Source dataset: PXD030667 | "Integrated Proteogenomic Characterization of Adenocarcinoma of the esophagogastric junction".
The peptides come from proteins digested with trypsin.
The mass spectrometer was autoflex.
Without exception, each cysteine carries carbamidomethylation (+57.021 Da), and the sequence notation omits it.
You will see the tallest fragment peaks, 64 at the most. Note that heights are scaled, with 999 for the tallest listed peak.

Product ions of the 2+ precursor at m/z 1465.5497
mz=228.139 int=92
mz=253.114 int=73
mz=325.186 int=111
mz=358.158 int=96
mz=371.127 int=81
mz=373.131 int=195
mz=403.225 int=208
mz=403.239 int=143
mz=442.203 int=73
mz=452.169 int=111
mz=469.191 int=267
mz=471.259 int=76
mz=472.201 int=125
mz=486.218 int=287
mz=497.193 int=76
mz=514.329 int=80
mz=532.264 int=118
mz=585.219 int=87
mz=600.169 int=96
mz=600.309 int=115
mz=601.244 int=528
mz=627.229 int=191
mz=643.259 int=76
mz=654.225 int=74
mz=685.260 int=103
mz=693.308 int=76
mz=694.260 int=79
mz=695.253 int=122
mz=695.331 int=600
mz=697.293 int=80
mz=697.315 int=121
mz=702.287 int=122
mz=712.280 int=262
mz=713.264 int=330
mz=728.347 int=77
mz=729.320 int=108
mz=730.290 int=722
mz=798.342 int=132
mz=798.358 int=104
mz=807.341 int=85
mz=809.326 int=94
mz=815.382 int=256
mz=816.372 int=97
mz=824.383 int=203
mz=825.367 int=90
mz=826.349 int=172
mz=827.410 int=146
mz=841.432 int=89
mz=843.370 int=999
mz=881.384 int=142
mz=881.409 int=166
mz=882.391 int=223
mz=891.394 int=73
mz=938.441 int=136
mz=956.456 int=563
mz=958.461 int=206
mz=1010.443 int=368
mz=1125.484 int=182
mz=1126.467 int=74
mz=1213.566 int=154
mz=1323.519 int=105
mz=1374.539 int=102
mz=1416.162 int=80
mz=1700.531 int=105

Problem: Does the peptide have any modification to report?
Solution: Reportable modification: yes; phosphorylation on S12 and phosphorylation on S13.

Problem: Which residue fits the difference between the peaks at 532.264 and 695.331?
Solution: The gap is 163.067, which matches tyrosine (Y), residue mass 163.063.

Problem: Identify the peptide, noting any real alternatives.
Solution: DELNEELIQEES[Phospho]S[Phospho]EDEGEYEEVR
Assignment confidence: confident

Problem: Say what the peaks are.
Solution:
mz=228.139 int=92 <unknown>
mz=253.114 int=73 <unknown>
mz=325.186 int=111 <unknown>
mz=358.158 int=96 <b3>
mz=371.127 int=81 <unknown>
mz=373.131 int=195 <unknown>
mz=403.225 int=208 <y3>
mz=403.239 int=143 <unknown>
mz=442.203 int=73 <unknown>
mz=452.169 int=111 <unknown>
mz=469.191 int=267 <unknown>
mz=471.259 int=76 <unknown>
mz=472.201 int=125 <b4>
mz=486.218 int=287 <ELNE internal>
mz=497.193 int=76 <unknown>
mz=514.329 int=80 <unknown>
mz=532.264 int=118 <y4>
mz=585.219 int=87 <unknown>
mz=600.169 int=96 <unknown>
mz=600.309 int=115 <unknown>
mz=601.244 int=528 <b5>
mz=627.229 int=191 <unknown>
mz=643.259 int=76 <unknown>
mz=654.225 int=74 <unknown>
mz=685.260 int=103 <unknown>
mz=693.308 int=76 <unknown>
mz=694.260 int=79 <unknown>
mz=695.253 int=122 <unknown>
mz=695.331 int=600 <y5>
mz=697.293 int=80 <unknown>
mz=697.315 int=121 <unknown>
mz=702.287 int=122 <unknown>
mz=712.280 int=262 <b6-H2O>
mz=713.264 int=330 <b6-NH3>
mz=728.347 int=77 <unknown>
mz=729.320 int=108 <unknown>
mz=730.290 int=722 <b6>
mz=798.342 int=132 <unknown>
mz=798.358 int=104 <unknown>
mz=807.341 int=85 <y6-NH3>
mz=809.326 int=94 <unknown>
mz=815.382 int=256 <a7>
mz=816.372 int=97 <unknown>
mz=824.383 int=203 <y6>
mz=825.367 int=90 <b7-H2O>
mz=826.349 int=172 <b7-NH3>
mz=827.410 int=146 <unknown>
mz=841.432 int=89 <unknown>
mz=843.370 int=999 <b7>
mz=881.384 int=142 <unknown>
mz=881.409 int=166 <y7>
mz=882.391 int=223 <unknown>
mz=891.394 int=73 <unknown>
mz=938.441 int=136 <b8-H2O>
mz=956.456 int=563 <b8>
mz=958.461 int=206 <unknown>
mz=1010.443 int=368 <y8>
mz=1125.484 int=182 <y9>
mz=1126.467 int=74 <unknown>
mz=1213.566 int=154 <b10>
mz=1323.519 int=105 <y11-H3PO4>
mz=1374.539 int=102 <unknown>
mz=1416.162 int=80 <unknown>
mz=1700.531 int=105 <y13-NH3>

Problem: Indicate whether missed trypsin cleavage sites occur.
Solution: There are none.

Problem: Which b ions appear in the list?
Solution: b3, b4, b5, b6, b7, b8 and b10.

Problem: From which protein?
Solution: Ribosome quality control complex subunit NEMF (NEMF, O60524), residues 736 to 758.